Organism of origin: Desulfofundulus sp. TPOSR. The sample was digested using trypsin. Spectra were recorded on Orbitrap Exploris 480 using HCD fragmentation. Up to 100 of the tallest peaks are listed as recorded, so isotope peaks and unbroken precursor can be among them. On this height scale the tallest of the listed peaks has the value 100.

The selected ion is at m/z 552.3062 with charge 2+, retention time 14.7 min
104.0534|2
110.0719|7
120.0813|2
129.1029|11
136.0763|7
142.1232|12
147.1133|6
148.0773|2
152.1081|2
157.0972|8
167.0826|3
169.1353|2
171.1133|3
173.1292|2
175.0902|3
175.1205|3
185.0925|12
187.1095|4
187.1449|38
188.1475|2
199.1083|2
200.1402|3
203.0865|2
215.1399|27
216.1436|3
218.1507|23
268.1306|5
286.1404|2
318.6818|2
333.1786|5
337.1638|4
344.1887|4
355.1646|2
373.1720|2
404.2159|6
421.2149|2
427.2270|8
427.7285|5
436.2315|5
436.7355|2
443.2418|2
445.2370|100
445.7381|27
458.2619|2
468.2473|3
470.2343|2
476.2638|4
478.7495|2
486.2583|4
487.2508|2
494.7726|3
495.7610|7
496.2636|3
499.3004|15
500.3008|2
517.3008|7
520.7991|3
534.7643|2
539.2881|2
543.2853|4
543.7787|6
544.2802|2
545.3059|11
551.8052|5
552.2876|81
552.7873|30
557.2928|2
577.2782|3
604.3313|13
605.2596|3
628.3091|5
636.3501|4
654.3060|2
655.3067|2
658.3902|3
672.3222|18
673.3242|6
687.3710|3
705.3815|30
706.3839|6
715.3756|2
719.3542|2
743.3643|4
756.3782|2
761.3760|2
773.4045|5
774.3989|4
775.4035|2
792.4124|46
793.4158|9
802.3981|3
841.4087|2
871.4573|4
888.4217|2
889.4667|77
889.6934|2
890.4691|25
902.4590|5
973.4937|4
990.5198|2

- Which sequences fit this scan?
  ITPSTSLADAK (prob. 0.99)

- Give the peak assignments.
  y1-18 at 129.1029; y1 at 147.1133; int. PS-28 at 157.0972; int. PS-18 at 167.0826; int. TP-28 at 171.1133; int. PS at 185.0925; a2 at 187.1449; a2 13C at 188.1475; int. TP at 199.1083; y2-18 at 200.1402; b2 at 215.1399; b2 13C at 216.1436; y2 at 218.1507; int. TPS-18 at 268.1306; int. TPS at 286.1404; y3 at 333.1786; y7-18^2 at 344.1887; int. PSTS at 373.1720; y4 at 404.2159; y9-18^2 at 436.2315; y9-18^2 13C at 436.7355; y9^2 at 445.2370; y9^2 13C at 445.7381; int. PSTSL at 486.2583; y10-17^2 at 487.2508; y10^2 at 495.7610; y10^2 13C at 496.2636; y5 at 517.3008; int. PSTSLA at 557.2928; y6 at 604.3313; y7-18 at 687.3710; y7 at 705.3815; y7 13C at 706.3839; y8 at 792.4124; y8 13C at 793.4158; y9-18 at 871.4573; y9 at 889.4667; y9 13C at 890.4691; y10-17 at 973.4937; y10 at 990.5198

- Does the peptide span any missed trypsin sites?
  There are none.